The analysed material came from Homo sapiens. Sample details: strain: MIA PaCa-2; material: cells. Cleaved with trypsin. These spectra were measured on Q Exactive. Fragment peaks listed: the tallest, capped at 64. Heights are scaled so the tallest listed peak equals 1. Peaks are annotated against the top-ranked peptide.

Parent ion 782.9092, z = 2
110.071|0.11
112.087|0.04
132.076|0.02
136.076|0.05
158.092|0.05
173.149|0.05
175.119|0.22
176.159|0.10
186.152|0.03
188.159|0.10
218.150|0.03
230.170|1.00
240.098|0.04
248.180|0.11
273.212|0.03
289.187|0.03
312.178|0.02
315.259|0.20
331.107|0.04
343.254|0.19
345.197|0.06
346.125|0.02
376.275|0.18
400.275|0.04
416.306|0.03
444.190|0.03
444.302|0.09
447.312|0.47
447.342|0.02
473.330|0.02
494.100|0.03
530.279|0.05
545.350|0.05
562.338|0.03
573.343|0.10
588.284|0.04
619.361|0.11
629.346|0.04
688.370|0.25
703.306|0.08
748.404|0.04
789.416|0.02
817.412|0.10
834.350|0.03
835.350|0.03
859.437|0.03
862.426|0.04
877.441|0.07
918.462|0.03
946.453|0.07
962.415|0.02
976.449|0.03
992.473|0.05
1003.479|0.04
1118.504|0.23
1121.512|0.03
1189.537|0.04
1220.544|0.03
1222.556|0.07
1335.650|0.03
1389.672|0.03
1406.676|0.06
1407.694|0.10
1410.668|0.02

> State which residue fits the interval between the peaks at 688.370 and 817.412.
Delta = 129.042; match: glutamate (E) (residue mass 129.043).

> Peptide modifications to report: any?
Yes; a TMT 6/10/11-plex tag on the N-terminus, deamidation on N8 and a TMT 6/10/11-plex tag on K10.

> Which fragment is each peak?
376.275 = y1 +K[+229.1629], 447.312 = y2 +A, 562.338 = y3 +N[+0.9840], 619.361 = y4 +G, 748.404 = y5 +E, 877.441 = y6 +E, 992.473 = y7 +D, 1121.512 = y8 +E, 1222.556 = y9 +T, 343.254 = b1 +[+229.1629]-L, 444.302 = b2 +T, 573.343 = b3 +E, 688.370 = b4 +D, 817.412 = b5 +E, 946.453 = b6 +E, 1003.479 = b7 +G, 1118.504 = b8 +N[+0.9840], 1189.537 = b9 +A, 859.437 = y6-H2O, 315.259 = a1, 416.306 = a2, 545.350 = a3, 789.416 = a5, 918.462 = a6, 346.125 = int(TED), 230.170 = whole tag

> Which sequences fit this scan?
[+229.1629]-LTEDEEGN[+0.9840]AK[+229.1629]
Reliability: near certain, 99%